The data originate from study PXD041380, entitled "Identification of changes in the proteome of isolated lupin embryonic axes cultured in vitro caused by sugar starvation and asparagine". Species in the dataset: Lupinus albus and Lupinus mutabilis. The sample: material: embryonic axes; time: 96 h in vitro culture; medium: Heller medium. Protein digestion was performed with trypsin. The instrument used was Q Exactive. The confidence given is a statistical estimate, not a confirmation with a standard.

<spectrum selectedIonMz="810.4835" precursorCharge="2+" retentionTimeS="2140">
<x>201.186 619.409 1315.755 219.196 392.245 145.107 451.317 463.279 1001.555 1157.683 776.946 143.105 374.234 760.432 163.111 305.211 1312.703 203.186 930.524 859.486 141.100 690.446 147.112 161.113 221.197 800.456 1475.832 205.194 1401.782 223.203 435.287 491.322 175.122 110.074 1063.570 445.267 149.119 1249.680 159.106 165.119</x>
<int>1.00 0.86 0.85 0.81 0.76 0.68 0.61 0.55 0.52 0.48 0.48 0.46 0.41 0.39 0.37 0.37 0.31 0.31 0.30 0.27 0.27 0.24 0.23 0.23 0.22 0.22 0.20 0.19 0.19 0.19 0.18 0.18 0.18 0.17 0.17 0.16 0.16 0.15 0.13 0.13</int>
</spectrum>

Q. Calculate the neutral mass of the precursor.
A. It is 1618.952 Da, since (m/z − 1.00728) × 2 gives that value.

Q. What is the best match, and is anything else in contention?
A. [iTRAQ8plex]-SAPAEVAAPAK[iTRAQ8plex]
Estimated probability: 0.99
Next best: none in contention

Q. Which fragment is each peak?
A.
m/z 619.409: y3
m/z 392.245: b1
m/z 451.317: y1
m/z 463.279: b2
m/z 1001.555: b8
m/z 1157.683: y9
m/z 305.211: whole tag
m/z 930.524: b7
m/z 859.486: b6
m/z 690.446: y4
m/z 435.287: a2
m/z 445.267: b2-H2O

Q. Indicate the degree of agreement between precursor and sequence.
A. Error +1.3 ppm vs. calculated m/z 810.4825.

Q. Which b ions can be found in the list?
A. b1, b2, b6, b7 and b8.

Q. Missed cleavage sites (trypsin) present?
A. Missed cleavages: none.